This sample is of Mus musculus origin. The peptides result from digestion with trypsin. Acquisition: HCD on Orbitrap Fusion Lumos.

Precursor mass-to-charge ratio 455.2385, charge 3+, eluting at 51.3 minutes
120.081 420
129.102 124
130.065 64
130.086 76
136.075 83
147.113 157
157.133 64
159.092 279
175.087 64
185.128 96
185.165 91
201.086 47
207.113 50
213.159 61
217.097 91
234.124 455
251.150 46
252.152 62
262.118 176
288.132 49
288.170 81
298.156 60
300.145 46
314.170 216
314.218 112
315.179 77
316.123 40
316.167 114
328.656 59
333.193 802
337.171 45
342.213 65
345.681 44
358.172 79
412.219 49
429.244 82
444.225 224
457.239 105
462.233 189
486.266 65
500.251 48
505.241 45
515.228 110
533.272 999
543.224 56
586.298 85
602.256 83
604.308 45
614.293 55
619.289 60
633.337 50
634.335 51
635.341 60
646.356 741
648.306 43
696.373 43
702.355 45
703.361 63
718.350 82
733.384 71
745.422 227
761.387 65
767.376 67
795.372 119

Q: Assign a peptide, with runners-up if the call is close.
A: NFDK[+114.0429]VLAEWK (99%)

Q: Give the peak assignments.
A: 120.081 = imm. F; 129.102 = y1-H2O+; 130.086 = y1-NH3+; 147.113 = y1+; 157.133 = int(LA-CO); 159.092 = imm. W; 185.128 = int(LA); 185.165 = int(VL-CO); 201.086 = int(AE); 213.159 = int(VL); 234.124 = a2+; 262.118 = b2+; 314.170 = int(LAE); 314.218 = int(K[+114.0429]V-CO); 315.179 = y2-H2O+; 316.167 = y2-NH3+; 333.193 = y2+; 342.213 = int(K[+114.0429]V); 358.172 = int(DK[+114.0429]); 444.225 = y3-H2O+; 457.239 = int(DK[+114.0429]V); 462.233 = y3+; 500.251 = int(LAEW); 505.241 = int(FDK[+114.0429]); 533.272 = y4+; 602.256 = b4-NH3+; 604.308 = int(FDK[+114.0429]V); 619.289 = b4+; 646.356 = y5+; 718.350 = b5+; 745.422 = y6+